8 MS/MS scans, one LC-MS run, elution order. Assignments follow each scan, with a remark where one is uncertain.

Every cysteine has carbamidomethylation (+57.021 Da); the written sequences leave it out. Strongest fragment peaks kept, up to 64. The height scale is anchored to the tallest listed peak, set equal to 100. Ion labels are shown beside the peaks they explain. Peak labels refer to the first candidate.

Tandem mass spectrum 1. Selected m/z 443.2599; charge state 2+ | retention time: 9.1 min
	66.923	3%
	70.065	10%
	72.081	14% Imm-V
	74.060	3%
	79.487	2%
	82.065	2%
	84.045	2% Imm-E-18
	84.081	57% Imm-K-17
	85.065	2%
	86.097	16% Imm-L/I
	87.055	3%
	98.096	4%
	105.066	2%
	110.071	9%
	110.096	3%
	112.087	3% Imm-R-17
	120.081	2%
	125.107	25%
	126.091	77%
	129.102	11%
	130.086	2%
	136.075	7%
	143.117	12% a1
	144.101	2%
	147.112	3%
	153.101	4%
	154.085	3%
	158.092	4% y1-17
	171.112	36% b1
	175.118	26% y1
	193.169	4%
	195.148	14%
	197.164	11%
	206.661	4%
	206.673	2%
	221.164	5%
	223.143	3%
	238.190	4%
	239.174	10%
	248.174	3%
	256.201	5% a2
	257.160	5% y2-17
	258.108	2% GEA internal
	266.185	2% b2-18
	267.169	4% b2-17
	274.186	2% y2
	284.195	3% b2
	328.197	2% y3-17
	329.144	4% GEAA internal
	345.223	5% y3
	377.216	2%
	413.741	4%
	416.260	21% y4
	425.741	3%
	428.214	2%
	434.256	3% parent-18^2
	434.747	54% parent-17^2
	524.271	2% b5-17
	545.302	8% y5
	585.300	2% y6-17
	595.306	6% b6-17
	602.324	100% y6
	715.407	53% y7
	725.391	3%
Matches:
  [Acetyl]-KLGEAAVR, probability 0.98
Modified residues: acetylation on the N-terminus
Protein: Methylcrotonoyl-CoA carboxylase subunit alpha, mitochondrial (Mccc1, Q99MR8)
Neutral mass: 884.505 Da
Order taken from the database: none

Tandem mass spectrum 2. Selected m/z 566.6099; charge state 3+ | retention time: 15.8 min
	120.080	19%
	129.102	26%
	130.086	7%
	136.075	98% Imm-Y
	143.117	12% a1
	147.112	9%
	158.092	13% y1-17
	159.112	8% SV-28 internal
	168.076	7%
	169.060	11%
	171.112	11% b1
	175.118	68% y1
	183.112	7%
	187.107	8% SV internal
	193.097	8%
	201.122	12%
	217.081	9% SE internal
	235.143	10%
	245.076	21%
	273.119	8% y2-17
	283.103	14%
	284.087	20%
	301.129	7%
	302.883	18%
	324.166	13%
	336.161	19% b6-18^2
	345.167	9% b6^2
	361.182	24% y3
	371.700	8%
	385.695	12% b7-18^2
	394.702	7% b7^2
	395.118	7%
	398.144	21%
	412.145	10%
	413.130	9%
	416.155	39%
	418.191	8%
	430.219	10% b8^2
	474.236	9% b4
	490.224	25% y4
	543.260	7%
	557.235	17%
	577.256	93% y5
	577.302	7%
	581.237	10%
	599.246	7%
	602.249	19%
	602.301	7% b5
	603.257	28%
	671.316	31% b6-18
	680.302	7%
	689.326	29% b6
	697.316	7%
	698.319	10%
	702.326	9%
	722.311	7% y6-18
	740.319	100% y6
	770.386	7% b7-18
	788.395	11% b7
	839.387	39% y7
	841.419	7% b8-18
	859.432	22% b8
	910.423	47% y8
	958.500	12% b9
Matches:
  [Acetyl]-KM[Oxidation]GVQSVAVYSEADR, probability 0.95
Modified residues: acetylation on the N-terminus and oxidation on M2
Protein: Methylcrotonoyl-CoA carboxylase subunit alpha, mitochondrial (Mccc1, Q99MR8)
Neutral mass: 1696.808 Da
Order taken from the database: M2-V4, A13-D14

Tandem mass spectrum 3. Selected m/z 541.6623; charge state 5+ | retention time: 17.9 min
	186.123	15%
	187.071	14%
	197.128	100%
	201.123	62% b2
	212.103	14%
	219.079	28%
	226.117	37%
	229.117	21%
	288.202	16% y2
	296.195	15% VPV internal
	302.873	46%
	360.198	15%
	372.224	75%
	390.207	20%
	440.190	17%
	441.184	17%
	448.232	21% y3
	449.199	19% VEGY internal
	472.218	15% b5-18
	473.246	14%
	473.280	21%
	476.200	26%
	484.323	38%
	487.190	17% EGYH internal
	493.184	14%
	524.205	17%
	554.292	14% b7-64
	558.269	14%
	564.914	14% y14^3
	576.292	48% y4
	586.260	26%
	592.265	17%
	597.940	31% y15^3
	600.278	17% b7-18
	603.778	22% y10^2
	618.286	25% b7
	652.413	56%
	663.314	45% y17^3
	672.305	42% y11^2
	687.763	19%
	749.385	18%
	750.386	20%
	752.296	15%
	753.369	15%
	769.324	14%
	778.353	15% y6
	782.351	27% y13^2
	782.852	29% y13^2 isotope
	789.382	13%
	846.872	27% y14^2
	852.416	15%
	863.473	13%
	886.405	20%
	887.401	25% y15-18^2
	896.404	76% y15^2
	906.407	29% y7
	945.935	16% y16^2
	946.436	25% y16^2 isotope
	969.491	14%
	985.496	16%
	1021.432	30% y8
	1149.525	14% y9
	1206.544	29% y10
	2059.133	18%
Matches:
  SIM[Oxidation]AAAGVPVVEGYHGKDQSDQCLR, probability 0.99
Modified residues: oxidation on M3
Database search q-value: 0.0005
Protein: Methylcrotonoyl-CoA carboxylase subunit alpha, mitochondrial (Mccc1, Q99MR8)
Neutral mass: 2703.275 Da
Order taken from the database: S1-I2, M3-G7, G13-Y14, S20-D21, L24-R25

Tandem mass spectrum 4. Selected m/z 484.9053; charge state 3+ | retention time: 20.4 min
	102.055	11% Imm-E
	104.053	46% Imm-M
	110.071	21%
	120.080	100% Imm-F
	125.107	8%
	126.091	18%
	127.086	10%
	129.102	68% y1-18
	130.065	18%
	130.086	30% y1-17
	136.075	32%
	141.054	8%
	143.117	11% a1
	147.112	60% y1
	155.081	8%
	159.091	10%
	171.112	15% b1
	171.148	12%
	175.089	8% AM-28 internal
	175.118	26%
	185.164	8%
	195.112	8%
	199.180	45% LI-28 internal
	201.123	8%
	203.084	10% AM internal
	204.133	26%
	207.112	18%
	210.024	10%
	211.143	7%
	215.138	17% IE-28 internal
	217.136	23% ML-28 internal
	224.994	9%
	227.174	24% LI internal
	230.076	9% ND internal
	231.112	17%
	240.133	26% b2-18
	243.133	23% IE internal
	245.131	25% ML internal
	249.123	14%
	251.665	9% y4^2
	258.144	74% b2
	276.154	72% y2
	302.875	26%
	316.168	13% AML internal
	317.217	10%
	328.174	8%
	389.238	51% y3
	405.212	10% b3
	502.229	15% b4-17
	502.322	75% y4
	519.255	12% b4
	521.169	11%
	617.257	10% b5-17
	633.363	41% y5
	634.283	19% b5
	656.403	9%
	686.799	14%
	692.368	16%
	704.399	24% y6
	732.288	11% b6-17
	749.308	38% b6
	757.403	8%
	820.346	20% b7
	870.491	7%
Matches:
  [Acetyl]-KSFNDDAMLIEK, probability 0.95
Modified residues: acetylation on the N-terminus
Protein: Methylcrotonoyl-CoA carboxylase subunit alpha, mitochondrial (Mccc1, Q99MR8)
Neutral mass: 1451.694 Da
Order taken from the database: none

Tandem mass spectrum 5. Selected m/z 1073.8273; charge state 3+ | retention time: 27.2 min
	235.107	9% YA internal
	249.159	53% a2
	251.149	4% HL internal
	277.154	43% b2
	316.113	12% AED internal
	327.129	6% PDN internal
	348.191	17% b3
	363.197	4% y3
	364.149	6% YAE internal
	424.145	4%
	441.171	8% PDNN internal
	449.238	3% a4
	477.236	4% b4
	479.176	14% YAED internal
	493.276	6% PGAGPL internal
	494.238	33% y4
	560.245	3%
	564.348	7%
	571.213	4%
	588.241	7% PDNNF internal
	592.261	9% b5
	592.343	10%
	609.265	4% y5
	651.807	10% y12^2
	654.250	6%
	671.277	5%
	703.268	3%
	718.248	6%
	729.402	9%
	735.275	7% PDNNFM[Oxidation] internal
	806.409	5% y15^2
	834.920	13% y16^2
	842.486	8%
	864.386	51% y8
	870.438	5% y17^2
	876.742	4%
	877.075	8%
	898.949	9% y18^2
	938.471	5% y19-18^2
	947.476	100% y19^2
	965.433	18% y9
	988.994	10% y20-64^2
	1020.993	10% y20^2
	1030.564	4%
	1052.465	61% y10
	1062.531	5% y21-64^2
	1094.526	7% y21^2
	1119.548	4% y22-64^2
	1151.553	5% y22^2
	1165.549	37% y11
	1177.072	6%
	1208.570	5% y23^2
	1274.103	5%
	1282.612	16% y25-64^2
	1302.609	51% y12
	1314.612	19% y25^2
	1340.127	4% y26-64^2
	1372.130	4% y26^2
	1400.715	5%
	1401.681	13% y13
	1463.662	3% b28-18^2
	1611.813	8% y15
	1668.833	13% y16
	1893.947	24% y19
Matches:
  IYAEDPDNNFM[Oxidation]PGAGPLVHLSTPSADMSTR, probability 0.99
Modified residues: oxidation on M11
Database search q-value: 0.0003
Protein: Methylcrotonoyl-CoA carboxylase subunit alpha, mitochondrial (Mccc1, Q99MR8)
Neutral mass: 3218.460 Da
Order taken from the database: I1-Y2, P6-D7, P16-L17, P23-A25, S28-R30

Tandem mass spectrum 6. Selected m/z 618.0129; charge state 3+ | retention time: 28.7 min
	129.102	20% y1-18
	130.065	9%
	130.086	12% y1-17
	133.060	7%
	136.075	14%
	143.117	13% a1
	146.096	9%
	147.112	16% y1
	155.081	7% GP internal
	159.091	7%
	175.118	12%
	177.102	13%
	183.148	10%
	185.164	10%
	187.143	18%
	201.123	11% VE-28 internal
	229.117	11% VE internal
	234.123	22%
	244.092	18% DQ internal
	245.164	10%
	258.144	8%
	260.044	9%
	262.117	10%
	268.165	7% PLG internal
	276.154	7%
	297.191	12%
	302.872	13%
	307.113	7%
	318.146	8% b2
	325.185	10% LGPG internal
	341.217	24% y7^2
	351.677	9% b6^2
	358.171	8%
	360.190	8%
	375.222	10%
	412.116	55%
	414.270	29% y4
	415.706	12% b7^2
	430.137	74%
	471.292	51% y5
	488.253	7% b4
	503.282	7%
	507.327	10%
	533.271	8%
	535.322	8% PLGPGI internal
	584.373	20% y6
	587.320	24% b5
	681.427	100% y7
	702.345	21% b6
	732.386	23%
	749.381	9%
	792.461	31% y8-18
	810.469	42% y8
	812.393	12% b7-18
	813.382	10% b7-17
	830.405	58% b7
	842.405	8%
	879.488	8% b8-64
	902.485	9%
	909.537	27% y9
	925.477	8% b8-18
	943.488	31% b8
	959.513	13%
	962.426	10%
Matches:
  [Acetyl]-KM[Oxidation]GLVDQLVEPLGPGIK, probability 0.55
  K[Acetyl]M[Oxidation]GLVDQLVEPLGPGIK, probability 0.45
The doubt is over which residue is modified.
Protein: Trifunctional enzyme subunit alpha, mitochondrial (Hadha, Q8BMS1)
Neutral mass: 1851.017 Da
Apparently also in the isolation window: NFGPTGIGFGGLTQQVEK, 3+, precursor 617.32. Ions: b2 262.12, y2 276.15, y3 375.22, y4 503.28, y6 732.39, y8 902.49, y9 959.51

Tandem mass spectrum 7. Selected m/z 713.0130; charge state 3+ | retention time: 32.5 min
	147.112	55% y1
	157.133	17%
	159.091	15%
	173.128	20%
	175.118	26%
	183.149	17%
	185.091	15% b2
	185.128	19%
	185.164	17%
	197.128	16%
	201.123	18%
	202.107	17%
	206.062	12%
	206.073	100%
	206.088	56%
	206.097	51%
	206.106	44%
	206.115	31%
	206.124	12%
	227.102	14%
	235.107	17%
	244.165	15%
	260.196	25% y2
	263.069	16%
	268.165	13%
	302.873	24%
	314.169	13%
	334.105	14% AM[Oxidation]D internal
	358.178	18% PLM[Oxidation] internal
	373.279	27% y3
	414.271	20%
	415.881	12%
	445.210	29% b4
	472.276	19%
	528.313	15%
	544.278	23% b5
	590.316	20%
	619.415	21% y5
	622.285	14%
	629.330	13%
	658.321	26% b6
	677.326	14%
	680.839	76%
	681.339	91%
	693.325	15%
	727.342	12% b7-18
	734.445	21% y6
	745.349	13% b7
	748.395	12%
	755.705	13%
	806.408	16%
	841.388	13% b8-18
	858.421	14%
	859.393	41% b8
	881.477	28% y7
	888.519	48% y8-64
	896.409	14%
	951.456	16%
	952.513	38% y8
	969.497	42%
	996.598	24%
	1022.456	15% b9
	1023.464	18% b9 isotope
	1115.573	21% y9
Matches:
  SPLM[Oxidation]VNSNYYAM[Oxidation]DFVLIK, probability 0.99
Modified residues: oxidation on M4 and oxidation on M12
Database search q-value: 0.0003
Protein: Carnitine O-palmitoyltransferase 1, muscle isoform (Cpt1b, Q924X2)
Neutral mass: 2136.017 Da
Order taken from the database: S1-P2, L3-M4, F14-V15

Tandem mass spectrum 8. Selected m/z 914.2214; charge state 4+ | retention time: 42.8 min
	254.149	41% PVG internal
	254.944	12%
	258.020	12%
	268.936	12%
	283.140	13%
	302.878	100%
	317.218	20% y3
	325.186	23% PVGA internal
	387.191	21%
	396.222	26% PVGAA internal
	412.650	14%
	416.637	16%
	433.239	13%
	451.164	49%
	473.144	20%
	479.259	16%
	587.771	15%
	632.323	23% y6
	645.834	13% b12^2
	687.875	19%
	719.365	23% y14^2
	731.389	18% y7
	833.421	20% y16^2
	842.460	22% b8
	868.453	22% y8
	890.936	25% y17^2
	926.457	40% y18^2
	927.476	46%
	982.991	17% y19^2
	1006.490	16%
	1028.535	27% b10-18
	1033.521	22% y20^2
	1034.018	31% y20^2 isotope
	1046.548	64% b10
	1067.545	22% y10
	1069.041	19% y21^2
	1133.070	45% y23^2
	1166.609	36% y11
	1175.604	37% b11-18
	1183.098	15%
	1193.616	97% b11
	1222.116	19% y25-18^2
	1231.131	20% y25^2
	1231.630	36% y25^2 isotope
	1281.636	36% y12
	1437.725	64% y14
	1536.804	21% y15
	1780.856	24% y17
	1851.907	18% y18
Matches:
  K[Acetyl]LDALTTGFGFPVGAATLADEVGVDVAQHVAEDLGK, probability 0.65
  [Acetyl]-KLDALTTGFGFPVGAATLADEVGVDVAQHVAEDLGK, probability 0.35
The doubt is over which residue is modified.
Protein: Trifunctional enzyme subunit alpha, mitochondrial (Hadha, Q8BMS1)
Neutral mass: 3652.856 Da

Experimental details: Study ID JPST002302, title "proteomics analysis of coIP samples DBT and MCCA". Sample origin: Mus musculus. Sample details: genotype: wild type; treatment: anti-MCCA antibody pull-down. The peptides result from digestion with trypsin. Run on Q Exactive, fragmented with HCD.